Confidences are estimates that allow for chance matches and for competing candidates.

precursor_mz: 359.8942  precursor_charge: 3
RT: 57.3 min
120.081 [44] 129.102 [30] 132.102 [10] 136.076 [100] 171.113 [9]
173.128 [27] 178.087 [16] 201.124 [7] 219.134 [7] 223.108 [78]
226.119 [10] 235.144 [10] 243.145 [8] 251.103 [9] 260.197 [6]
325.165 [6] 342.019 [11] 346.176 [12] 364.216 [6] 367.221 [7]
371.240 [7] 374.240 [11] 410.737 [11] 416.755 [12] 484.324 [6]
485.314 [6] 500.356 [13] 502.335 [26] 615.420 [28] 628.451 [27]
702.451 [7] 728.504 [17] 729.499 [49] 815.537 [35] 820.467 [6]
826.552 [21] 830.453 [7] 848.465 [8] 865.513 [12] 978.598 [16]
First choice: VYSLIKNKI, 99%
Formula: C51H88N12O13
Peak identities:
120.081 [44][?] 129.102 [30][?] 132.102 [10][y1] 136.076 [100][Imm-Y] 171.113 [9][?]
173.128 [27][?] 178.087 [16][?] 201.124 [7][?] 219.134 [7][?] 223.108 [78][?]
226.119 [10][?] 235.144 [10][a2] 243.145 [8][?] 251.103 [9][?] 260.197 [6][y2]
325.165 [6][?] 342.019 [11][?] 346.176 [12][?] 364.216 [6][?] 367.221 [7][?]
371.240 [7][internal KNK] 374.240 [11][y3] 410.737 [11][?] 416.755 [12][?] 484.324 [6][y4-H2O]
485.314 [6][y4-NH3] 500.356 [13][?] 502.335 [26][y4] 615.420 [28][y5] 628.451 [27][?]
702.451 [7][?] 728.504 [17][y6] 729.499 [49][?] 815.537 [35][y7] 820.467 [6][?]
826.552 [21][?] 830.453 [7][?] 848.465 [8][?] 865.513 [12][?] 978.598 [16][y8]

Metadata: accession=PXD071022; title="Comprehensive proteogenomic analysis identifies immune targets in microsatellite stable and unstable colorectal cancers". Sample species: Homo sapiens. The sample: material: primary tumor tissue (large intestine); clinical group: colorectal adenocarcinoma; extract: HLA class I peptides (W6/32 immunoprecipitation). No protease was added before measurement. Spectra from Orbitrap Ascend.